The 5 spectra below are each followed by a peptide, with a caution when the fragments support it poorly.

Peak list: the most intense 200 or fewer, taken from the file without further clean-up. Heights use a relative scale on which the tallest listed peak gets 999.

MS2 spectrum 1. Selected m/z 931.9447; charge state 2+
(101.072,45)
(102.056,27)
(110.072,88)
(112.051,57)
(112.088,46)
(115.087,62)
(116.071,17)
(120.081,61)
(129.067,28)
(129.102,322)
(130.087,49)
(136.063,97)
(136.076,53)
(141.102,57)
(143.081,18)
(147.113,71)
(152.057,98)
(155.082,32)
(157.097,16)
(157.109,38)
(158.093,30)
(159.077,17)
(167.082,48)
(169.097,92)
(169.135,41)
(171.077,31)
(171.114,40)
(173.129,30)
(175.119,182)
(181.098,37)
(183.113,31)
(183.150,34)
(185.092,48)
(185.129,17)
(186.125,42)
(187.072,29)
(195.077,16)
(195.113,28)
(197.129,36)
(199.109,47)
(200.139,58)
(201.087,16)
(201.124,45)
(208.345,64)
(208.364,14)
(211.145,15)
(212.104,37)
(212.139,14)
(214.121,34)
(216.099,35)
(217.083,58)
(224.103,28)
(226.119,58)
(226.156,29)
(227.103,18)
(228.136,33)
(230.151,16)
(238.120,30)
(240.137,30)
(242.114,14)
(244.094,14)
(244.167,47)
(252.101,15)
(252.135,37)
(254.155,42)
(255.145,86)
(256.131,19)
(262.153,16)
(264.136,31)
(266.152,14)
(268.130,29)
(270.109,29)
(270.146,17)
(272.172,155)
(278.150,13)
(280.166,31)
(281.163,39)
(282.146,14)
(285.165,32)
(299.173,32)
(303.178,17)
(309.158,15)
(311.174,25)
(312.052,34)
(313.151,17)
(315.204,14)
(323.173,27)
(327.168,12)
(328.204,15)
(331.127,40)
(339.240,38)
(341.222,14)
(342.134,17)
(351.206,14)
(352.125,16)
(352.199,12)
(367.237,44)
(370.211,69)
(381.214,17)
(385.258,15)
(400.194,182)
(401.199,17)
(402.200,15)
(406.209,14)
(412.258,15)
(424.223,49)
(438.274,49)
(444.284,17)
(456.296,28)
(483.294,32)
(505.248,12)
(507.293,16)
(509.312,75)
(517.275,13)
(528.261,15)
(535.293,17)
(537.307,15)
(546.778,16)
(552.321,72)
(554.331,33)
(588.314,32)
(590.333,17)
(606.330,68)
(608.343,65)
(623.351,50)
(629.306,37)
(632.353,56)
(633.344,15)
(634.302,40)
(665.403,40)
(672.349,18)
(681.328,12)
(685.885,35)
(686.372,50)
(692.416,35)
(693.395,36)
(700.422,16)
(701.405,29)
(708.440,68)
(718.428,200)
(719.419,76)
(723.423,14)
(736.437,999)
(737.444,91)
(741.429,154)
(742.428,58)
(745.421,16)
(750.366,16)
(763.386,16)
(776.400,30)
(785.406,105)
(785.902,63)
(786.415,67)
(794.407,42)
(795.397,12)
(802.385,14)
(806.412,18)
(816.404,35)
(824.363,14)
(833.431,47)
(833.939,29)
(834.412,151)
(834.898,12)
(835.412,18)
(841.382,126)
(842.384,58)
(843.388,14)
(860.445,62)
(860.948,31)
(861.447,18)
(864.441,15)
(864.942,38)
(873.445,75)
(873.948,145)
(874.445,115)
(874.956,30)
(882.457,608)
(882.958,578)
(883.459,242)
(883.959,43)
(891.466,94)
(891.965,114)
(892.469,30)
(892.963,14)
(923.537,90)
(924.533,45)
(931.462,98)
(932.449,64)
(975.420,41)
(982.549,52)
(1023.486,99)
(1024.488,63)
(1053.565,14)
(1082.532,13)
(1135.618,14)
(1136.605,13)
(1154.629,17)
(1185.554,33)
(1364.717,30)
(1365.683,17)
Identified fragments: 175.119 [y1 +R], 272.172 [y2 +P], 385.258 [y3 +L], 456.296 [y4 +A], 741.429 [y7 +PST], 285.165 [b2 +RQ], 400.194 [b3 +D], 629.306 [b5 +QT], 841.382 [b7 +PD], 157.109 [y1-H2O], 158.093 [y1-NH3], 255.145 [y2-NH3], 723.423 [y7-H2O], 923.537 [y9-H3PO4], 1135.618 [y11-H3PO4], 1364.717 [y13-H3PO4], 824.363 [b7-NH3], 1023.486 [b9-H3PO4], 795.397 [b15-H3PO4++], 882.457 [precursor-H3PO4++], 309.158 [internal-QTP-H2O], 327.168 [internal-QTP], 101.072 [imm. Q], 112.088 [imm. R-NH3], 401.199 [b3 13C], 742.428 [y7 13C], 842.384 [b7 13C], 843.388 [b7 13C2], 882.958 [precursor-H3PO4++ 13C], 883.459 [precursor-H3PO4++ 13C2], 883.959 [precursor-H3PO4++ 13C3], 924.533 [y9-H3PO4 13C], 1024.488 [b9-H3PO4 13C]
Proposed sequence: RQDQTPDIS[+79.9663]PSTALPR selected as M+1
Reliability: good, 90%
Mods: phosphorylation on S9 | Protein: Phospholipid metabolism enzyme regulator (NCU08961, V5IMV5) | Precursor neutral mass: 1861.875 Da (M+1 peak) | Order not fixed by the main ion series: R1-Q2, Q4-T5, P6-D7, I8-S9, P10-T12

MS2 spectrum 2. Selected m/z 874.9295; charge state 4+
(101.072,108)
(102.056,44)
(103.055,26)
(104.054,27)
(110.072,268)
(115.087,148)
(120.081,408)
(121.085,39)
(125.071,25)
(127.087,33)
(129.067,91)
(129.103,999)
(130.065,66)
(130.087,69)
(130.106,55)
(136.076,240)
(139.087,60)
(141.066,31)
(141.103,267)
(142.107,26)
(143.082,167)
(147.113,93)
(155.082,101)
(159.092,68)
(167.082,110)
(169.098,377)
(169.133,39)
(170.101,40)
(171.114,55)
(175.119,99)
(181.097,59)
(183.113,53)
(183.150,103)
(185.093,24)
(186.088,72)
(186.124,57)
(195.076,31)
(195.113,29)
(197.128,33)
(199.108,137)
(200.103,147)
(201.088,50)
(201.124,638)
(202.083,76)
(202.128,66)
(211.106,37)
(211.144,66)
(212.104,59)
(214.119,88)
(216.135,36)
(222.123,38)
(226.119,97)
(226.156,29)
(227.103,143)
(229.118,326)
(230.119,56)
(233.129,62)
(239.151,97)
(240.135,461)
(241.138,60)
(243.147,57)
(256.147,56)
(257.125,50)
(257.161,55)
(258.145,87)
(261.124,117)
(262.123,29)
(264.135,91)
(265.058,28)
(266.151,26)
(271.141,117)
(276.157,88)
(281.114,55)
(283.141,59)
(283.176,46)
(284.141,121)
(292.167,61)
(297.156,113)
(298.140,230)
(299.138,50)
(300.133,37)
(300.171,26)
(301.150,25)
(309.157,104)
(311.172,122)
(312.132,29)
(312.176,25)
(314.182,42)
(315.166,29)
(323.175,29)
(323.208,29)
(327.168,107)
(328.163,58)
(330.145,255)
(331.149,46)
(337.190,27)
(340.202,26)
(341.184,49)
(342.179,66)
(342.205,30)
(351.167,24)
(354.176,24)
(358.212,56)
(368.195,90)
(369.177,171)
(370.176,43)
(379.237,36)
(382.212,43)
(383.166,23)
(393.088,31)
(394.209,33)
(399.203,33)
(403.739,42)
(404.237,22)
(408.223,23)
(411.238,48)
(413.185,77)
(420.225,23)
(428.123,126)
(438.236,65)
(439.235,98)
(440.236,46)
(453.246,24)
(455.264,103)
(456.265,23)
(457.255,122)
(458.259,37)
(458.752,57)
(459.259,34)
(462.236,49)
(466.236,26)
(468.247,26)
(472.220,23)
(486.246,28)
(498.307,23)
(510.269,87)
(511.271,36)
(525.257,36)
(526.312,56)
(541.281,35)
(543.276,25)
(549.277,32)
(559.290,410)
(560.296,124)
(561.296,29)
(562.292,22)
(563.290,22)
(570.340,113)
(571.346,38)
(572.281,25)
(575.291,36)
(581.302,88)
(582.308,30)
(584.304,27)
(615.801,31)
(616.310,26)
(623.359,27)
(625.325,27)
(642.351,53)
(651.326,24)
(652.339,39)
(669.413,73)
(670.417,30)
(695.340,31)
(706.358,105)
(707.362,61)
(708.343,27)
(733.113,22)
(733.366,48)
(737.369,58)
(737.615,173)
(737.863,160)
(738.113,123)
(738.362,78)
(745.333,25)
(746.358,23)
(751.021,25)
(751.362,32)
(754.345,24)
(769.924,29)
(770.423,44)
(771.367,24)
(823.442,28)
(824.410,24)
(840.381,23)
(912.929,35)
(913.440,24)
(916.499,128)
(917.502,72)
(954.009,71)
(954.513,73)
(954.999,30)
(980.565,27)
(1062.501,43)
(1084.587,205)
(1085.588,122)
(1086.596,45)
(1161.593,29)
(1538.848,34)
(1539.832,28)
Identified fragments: 147.113 [y1 +K], 276.157 [y2 +E], 462.236 [y3 +W], 559.290 [y4 +P], 706.358 [y5 +F], 916.499 [y7 +PI], 458.752 [y7++], 1084.587 [y9 +PA], 1538.848 [y13], 769.924 [y13++], 954.009 [y17++], 261.124 [b2 +YP], 428.123 [b3 +S[+79.9663]], 129.103 [y1-H2O], 130.087 [y1-NH3], 258.145 [y2-H2O], 541.281 [y4-H2O], 271.141 [y4-H2O++], 330.145 [b3-H3PO4], 233.129 [a2], 240.135 [internal-AAP], 266.151 [internal-PAP], 298.140 [internal-PEA], 309.157 [internal-PTQ-H2O], 323.208 [internal-PPK], 327.168 [internal-PTQ], 341.184 [internal-PKD], 358.212 [internal-TQK], 369.177 [internal-PEAA], 379.237 [internal-PAPI], 413.185 [internal-PWE], 438.236 [internal-PPKD], 455.264 [internal-PTQK], 623.359 [internal-PAPIFP], 101.072 [imm. Q], 102.056 [imm. E], 104.054 [imm. M], 120.081 [imm. F], 136.076 [imm. Y], 159.092 [imm. W], 121.085 [imm. F 13C], 130.106 [y1-H2O 13C], 241.138 [internal-AAP 13C], 331.149 [b3-H3PO4 13C], 456.265 [internal-PTQK 13C], 560.296 [y4 13C], 561.296 [y4 13C2], 707.362 [y5 13C], 770.423 [y13++ 13C], 917.502 [y7 13C], 954.513 [y17++ 13C], 1085.588 [y9 13C], 1086.596 [y9 13C2]
Proposed sequence: YPS[+79.9663]PPKDM[+15.9949]WYKVPEAAPTQKPAPIFPWEK selected as M+2
Reliability: good, 85%
Mods: phosphorylation on S3 and oxidation on M8 | Protein: Glycogenin (gnn, V5ILS6) | Precursor neutral mass: 3495.689 Da (M+2 peak) | Order not fixed by the main ion series: Y1-P2, P4-V12, P13-A16, P17-K20, P21-A22, P23-I24

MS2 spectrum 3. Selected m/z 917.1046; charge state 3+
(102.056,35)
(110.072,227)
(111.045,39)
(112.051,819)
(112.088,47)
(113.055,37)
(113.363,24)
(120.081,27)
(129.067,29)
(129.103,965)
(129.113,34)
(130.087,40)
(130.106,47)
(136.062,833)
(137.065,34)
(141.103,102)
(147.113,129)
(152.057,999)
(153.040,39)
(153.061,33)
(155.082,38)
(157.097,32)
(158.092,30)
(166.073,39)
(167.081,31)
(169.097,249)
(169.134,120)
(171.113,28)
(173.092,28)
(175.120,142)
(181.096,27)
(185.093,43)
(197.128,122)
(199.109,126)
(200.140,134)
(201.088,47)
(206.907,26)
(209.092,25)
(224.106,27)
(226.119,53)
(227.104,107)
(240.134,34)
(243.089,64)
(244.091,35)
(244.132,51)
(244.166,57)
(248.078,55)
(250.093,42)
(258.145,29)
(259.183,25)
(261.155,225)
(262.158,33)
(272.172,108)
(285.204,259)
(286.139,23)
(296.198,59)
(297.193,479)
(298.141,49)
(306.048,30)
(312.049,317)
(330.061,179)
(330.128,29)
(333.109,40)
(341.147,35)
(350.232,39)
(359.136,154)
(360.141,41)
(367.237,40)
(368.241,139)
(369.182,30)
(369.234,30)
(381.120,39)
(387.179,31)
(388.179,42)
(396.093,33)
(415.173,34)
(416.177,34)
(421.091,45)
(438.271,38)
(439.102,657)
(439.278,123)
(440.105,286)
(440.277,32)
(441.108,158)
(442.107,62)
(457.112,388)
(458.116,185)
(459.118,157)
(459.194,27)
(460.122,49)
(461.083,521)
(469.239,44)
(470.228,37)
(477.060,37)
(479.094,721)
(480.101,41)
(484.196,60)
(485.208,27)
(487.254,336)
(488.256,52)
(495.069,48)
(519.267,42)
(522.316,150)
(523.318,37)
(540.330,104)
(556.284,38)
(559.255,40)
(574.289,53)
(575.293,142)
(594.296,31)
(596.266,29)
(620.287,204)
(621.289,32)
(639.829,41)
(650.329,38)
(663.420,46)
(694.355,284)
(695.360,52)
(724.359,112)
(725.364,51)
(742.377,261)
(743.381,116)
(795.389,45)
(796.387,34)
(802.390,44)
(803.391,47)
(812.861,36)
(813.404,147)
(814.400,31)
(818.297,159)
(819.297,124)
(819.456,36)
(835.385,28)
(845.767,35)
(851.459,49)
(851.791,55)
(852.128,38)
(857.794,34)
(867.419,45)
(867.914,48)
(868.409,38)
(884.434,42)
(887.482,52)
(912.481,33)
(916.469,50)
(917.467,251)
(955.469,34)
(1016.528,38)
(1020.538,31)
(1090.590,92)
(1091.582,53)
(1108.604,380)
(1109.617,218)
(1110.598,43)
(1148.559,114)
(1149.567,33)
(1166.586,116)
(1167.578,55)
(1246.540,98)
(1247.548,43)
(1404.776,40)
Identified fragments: 147.113 [y1 +K], 261.155 [y2 +N], 487.254 [y4 +PE], 244.132 [y4++], 574.289 [y5 +S], 742.377 [y7 +PA], 813.404 [y8 +A], 912.481 [y9 +V], 1108.604 [y11 +PV], 1404.776 [y14 +PAK], 285.204 [b2 +RK], 129.103 [y1-H2O], 130.087 [y1-NH3], 469.239 [y4-H2O], 470.228 [y4-NH3], 556.284 [y5-H2O], 724.359 [y7-H2O], 795.389 [y8-H2O], 1090.590 [y11-H2O], 368.241 [b3-H3PO4], 439.278 [b4-H3PO4], 620.287 [b5-H3PO4], 559.255 [b10-H3PO4++], 1246.540 [b11-H3PO4], 129.113 [a1], 240.134 [internal-APA], 296.198 [internal-PVV], 297.193 [internal-PAK], 298.141 [internal-PAE], 330.128 [internal-AEE], 341.147 [internal-PEN], 367.237 [internal-PVVA], 596.266 [internal-PASPEN], 102.056 [imm. E], 112.088 [imm. R-NH3], 130.106 [y1-H2O 13C], 262.158 [y2 13C], 440.277 [b4-H3PO4 13C], 488.256 [y4 13C], 575.293 [y5 13C], 621.289 [b5-H3PO4 13C], 725.364 [y7-H2O 13C], 743.381 [y7 13C], 796.387 [y8-H2O 13C], 814.400 [y8 13C], 1109.617 [y11 13C], 1247.548 [b11-H3PO4 13C]
Proposed sequence: RKT[+79.9663]AT[+79.9663]PAEEAEPAKPVVAPASPENK selected as M+1
Reliability: firm, 99%
Mods: phosphorylation on T3 and phosphorylation on T5 | Protein: HMG box domain-containing protein (NCU03126, Q7SFW9) | Precursor neutral mass: 2748.292 Da (M+1 peak) | Order not fixed by the main ion series: R1-K2, T3-E11, P12-K14, P15-V16, P19-A20, P22-E23

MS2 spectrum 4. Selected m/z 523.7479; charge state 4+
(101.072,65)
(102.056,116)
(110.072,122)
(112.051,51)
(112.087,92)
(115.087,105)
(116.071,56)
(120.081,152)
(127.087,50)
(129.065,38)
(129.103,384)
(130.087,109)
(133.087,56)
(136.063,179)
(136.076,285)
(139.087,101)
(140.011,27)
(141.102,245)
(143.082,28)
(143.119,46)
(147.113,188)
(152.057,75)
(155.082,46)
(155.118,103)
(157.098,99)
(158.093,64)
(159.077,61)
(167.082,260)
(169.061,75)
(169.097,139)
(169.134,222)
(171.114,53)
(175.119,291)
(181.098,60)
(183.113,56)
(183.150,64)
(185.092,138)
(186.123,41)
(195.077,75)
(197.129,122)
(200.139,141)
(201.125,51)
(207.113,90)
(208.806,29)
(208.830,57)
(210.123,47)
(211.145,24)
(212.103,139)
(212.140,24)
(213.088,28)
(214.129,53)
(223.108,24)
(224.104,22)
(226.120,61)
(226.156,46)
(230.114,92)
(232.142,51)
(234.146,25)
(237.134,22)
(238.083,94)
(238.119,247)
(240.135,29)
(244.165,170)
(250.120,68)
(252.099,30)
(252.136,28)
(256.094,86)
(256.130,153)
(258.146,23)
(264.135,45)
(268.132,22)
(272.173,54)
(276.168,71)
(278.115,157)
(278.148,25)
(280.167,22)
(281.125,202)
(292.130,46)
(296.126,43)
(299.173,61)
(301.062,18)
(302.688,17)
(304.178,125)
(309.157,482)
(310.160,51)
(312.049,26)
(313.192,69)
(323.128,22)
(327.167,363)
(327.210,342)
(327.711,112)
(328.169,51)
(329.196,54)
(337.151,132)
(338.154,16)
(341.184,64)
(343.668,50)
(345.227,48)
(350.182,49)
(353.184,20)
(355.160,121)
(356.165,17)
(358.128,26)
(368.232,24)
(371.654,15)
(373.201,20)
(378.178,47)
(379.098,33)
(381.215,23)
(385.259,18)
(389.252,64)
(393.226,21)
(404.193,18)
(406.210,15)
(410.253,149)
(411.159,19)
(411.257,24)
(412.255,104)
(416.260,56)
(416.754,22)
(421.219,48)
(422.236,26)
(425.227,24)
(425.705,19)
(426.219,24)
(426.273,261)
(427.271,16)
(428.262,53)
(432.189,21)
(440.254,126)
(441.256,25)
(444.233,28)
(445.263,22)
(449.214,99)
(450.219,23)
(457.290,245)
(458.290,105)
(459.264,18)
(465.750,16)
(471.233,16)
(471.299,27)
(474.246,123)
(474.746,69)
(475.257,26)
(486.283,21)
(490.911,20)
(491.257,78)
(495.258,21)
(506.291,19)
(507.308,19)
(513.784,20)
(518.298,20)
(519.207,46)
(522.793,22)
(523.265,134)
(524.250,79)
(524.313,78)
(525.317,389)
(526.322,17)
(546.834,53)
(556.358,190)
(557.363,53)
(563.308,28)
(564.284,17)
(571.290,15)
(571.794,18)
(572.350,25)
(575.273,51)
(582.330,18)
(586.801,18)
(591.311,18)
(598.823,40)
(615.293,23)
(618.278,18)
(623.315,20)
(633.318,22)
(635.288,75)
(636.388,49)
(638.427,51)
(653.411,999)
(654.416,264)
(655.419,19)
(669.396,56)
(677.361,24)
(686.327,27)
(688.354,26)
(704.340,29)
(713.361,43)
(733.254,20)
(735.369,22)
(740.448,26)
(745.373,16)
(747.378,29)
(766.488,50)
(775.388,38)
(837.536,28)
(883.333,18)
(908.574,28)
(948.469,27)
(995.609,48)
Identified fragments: 147.113 [y1 +K], 244.165 [y2 +P], 457.290 [y4 +GR], 556.358 [y5 +V], 186.123 [y5+++], 653.411 [y6 +P], 327.210 [y6++], 766.488 [y7 +L], 837.536 [y8 +A], 908.574 [y9 +A], 995.609 [y10 +S], 546.834 [y11++ +P], 129.103 [y1-H2O], 130.087 [y1-NH3], 226.156 [y2-H2O], 440.254 [y4-NH3], 636.388 [y6-NH3], 169.061 [b2-H2O], 256.094 [b3-H3PO4], 355.160 [b4-H3PO4], 733.254 [b7-H3PO4], 102.056 [a1], 159.077 [a2], 212.103 [internal-SAA-H2O], 230.114 [internal-SAA], 238.119 [internal-APS-H2O], 256.130 [internal-APS], 327.167 [internal-APSA], 353.184 [internal-PAPS], 410.253 [internal-PVGR], 495.258 [internal-PAPSAA], 507.308 [internal-PVGRP], 112.087 [imm. R-NH3], 327.711 [y6++ 13C], 328.169 [internal-APSA 13C], 356.165 [b4-H3PO4 13C], 411.257 [internal-PVGR 13C], 441.256 [y4-NH3 13C], 458.290 [y4 13C], 557.363 [y5 13C], 654.416 [y6 13C], 655.419 [y6 13C2]
Proposed sequence: EGS[+79.9663]VPNS[+79.9663]PAPSAALPVGRPK selected as M+1
Reliability: good, 95%
Mods: phosphorylation on S3 and phosphorylation on S7 | Protein: Translation initiation factor 4B (NCU00457, Q7RXY7) | Precursor neutral mass: 2090.962 Da (M+1 peak) | Order not fixed by the main ion series: E1-A9, G17-R18

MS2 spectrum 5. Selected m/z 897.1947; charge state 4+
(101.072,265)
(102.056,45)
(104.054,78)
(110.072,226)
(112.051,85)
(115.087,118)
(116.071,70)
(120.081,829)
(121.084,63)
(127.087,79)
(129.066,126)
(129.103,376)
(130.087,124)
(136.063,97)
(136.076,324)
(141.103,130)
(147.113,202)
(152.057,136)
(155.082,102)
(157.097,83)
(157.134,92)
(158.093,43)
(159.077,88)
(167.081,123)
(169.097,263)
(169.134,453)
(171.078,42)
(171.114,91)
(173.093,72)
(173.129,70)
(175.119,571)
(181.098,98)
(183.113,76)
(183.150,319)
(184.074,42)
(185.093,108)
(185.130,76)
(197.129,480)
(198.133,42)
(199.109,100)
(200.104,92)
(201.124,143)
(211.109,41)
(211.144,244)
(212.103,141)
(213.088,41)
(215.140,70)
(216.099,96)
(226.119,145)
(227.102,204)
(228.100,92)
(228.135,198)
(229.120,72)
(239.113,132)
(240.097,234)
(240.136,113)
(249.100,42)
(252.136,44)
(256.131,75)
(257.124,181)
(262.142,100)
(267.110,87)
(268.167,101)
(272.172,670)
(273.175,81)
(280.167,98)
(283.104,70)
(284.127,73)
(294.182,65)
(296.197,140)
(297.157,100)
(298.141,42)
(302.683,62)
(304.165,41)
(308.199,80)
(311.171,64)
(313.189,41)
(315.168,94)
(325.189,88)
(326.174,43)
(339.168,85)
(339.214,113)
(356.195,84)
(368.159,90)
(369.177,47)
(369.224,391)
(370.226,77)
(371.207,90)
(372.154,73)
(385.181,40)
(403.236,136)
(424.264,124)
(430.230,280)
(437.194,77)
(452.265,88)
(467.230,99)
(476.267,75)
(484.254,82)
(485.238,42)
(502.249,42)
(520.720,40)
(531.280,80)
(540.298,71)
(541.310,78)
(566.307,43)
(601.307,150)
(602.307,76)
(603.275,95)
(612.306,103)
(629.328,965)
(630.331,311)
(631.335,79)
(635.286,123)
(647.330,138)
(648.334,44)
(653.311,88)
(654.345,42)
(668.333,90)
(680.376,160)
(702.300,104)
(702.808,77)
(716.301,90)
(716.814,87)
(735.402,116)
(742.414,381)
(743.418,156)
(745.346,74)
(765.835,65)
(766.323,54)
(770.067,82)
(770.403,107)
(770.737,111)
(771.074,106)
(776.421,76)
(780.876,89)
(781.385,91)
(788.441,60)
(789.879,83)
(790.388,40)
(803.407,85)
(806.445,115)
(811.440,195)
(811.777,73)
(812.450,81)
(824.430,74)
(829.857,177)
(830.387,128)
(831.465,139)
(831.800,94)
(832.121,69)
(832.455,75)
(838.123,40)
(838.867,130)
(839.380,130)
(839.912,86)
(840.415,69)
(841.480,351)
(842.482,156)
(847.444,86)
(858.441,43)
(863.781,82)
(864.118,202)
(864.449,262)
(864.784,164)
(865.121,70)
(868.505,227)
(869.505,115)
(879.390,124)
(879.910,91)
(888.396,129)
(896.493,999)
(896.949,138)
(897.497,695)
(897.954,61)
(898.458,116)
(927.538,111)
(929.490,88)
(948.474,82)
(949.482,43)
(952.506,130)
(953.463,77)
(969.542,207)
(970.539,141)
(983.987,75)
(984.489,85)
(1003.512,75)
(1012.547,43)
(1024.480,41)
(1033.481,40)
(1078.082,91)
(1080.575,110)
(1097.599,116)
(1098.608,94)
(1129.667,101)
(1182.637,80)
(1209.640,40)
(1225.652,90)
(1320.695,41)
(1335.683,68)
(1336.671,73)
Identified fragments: 175.119 [y1 +R], 304.165 [y2 +E], 403.236 [y3 +V], 629.328 [y5 +PE], 315.168 [y5++], 742.414 [y6 +I], 841.480 [y7 +V], 969.542 [y8 +Q], 1097.599 [y9 +Q], 1225.652 [y10 +Q], 267.110 [b2 +EH], 467.230 [b4 +SL], 838.867 [b15++], 888.396 [b16++ +V], 948.474 [b26+++], 158.093 [y1-NH3], 612.306 [y5-NH3], 952.506 [y8-NH3], 476.267 [y8-H2O++], 1080.575 [y9-NH3], 540.298 [y9-H2O++], 249.100 [b2-H2O], 716.301 [b12-H2O++], 765.835 [b13-H2O++], 766.323 [b13-NH3++], 789.879 [b15-H3PO4++], 829.857 [b15-H2O++], 879.390 [b16-H2O++], 983.987 [b19-H3PO4++], 102.056 [a1], 239.113 [a2], 896.949 [precursor++++], 228.135 [internal-VGA], 240.136 [internal-AAP], 268.167 [internal-APV], 294.182 [internal-PPV], 296.197 [internal-PVV], 326.174 [internal-PEV], 356.195 [internal-VQQ], 484.254 [internal-VQQQ], 680.376 [internal-PVVQQQ], 101.072 [imm. Q], 110.072 [imm. H], 120.081 [imm. F], 121.084 [imm. F 13C], 630.331 [y5 13C], 631.335 [y5 13C2], 743.418 [y6 13C], 790.388 [b15-H3PO4++ 13C], 842.482 [y7 13C], 970.539 [y8 13C], 984.489 [b19-H3PO4++ 13C], 1098.608 [y9 13C]
Proposed sequence: EHSLS[+79.9663]QARS[+79.9663]PPVVGAVFAAPVVQQQVIPEVER selected as M+1
Reliability: tentative, 50%
Other contenders: EHS[+79.9663]LSQARS[+79.9663]PPVVGAVFAAPVVQQQVIPEVER selected as M+1, speculative, 25%; EHS[+79.9663]LS[+79.9663]QARSPPVVGAVFAAPVVQQQVIPEVER selected as M+1, speculative, 10%
The fragments leave the site open.
Protein: non-specific serine/threonine protein kinase (stk-38, Q7SBC1) | Precursor neutral mass: 3584.750 Da (M+1 peak)

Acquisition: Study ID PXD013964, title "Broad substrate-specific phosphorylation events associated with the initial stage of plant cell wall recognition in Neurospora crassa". In terms of species, the sample is from Neurospora crassa. The study asks how Neurospora crassa changes protein phosphorylation in the first minutes after sensing plant cell wall-related sugars. Sucrose-grown wild-type mycelium was starved briefly, then shifted for 2 min to D-galacturonic acid plus L-rhamnose, D-glucose, D-xylose, cellobiose or glucomannodextrins, or kept for 1 h without carbon, with 4 biological replicates. Global proteome and IMAC-enriched phosphoproteome were measured label-free. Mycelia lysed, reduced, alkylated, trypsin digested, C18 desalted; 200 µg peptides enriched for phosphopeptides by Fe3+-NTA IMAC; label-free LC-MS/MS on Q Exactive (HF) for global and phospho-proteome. Protease used: trypsin.